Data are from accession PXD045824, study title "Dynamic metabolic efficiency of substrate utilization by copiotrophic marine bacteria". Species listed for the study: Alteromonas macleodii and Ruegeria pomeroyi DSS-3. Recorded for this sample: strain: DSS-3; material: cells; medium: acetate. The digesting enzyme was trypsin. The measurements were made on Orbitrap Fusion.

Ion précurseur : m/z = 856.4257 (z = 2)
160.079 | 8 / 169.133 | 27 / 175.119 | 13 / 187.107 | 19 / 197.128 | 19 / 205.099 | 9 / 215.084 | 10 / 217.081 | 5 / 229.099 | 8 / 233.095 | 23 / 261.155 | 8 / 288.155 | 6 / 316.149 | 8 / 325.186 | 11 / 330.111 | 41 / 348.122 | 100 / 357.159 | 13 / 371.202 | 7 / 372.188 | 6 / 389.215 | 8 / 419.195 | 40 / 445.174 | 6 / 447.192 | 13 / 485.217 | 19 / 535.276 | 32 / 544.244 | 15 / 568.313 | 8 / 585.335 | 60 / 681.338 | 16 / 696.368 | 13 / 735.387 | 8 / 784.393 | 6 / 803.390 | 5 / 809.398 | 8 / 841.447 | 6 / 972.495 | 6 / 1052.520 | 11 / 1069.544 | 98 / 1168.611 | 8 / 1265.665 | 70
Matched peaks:
y2+ +NK: 261.155
y3+ +Q: 389.215
y5+ +PV: 585.335
y7+ +QQ: 841.447
y8+ +M: 972.495
y9+ +P: 1069.544
y9++: 535.276
y10+ +V: 1168.611
y11+ +P: 1265.665
b2+ +MT: 233.095
b3+ +D: 348.122
b4+ +V: 447.192
b5+ +P: 544.244
y3-H2O+: 371.202
y3-NH3+: 372.188
y5-NH3+: 568.313
y6-NH3+: 696.368
y9-NH3+: 1052.520
b2-H2O+: 215.084
b3-H2O+: 330.111
a2+: 205.099
a4+: 419.195
internal-VP-CO: 169.133
internal-VP: 197.128
internal-TD: 217.081
internal-PM: 229.099
internal-TDV: 316.149
internal-QPV: 325.186
internal-PMQ: 357.159
internal-PMQQ: 485.217
internal-PVPMQQ: 681.338
Best match: MTDVPVPMQQPVQNK (99%)
Modifications: none; Formula: C73H122N20O23S2; Mass error: -3.8 ppm; Bonds covered: 10 of 14; Protein match: Uncharacterized protein (SPO0300, Q5LX80); Location: 34-48; Order not fixed by the main ion series: M1-T2, P11-V12, N14-K15